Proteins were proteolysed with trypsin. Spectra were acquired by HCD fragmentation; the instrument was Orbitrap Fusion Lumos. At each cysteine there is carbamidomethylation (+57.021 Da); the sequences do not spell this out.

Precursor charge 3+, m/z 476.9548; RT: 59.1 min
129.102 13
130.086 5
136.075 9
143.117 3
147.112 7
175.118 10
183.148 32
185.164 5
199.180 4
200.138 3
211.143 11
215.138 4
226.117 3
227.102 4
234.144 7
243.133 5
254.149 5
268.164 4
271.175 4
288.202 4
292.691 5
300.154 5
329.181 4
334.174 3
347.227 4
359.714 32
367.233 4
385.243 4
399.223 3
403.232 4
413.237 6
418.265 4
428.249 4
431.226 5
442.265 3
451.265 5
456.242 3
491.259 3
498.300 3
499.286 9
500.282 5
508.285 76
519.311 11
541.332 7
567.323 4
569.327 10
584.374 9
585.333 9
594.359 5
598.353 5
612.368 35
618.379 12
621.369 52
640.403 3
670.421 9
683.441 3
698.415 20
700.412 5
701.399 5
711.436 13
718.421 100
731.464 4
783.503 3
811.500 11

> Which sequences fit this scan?
AKELGLVPLGYLR
ID confidence: high

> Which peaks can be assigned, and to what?
136.075 is Imm-Y, 175.118 is y1, 183.148 is internal-PL-CO, 200.138 is b2, 211.143 is internal-PL, 215.138 is internal-EL-CO, 243.133 is internal-EL, 268.164 is internal-PLG, 271.175 is y2-NH3, 288.202 is y2, 300.154 is internal-ELG, 329.181 is b3, 334.174 is internal-LGY, 359.714 is y6++, 367.233 is internal-GLVP, 413.237 is internal-ELGL, 428.249 is internal-KELG, 431.226 is internal-PLGY, 442.265 is b4, 451.265 is y3, 491.259 is y4-NH3, 499.286 is b5, 508.285 is y4, 584.374 is a6, 594.359 is b6-H2O, 612.368 is b6, 621.369 is y5, 683.441 is a7, 701.399 is y6-NH3, 711.436 is b7, 718.421 is y6

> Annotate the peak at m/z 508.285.
The ion at m/z 508.285 is y4, corresponding to the last 4 residues (GYLR), charge 1+.

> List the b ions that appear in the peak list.
b2, b3, b4, b5, b6 and b7.

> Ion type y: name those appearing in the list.
y1, y2, y3, y4, y5 and y6.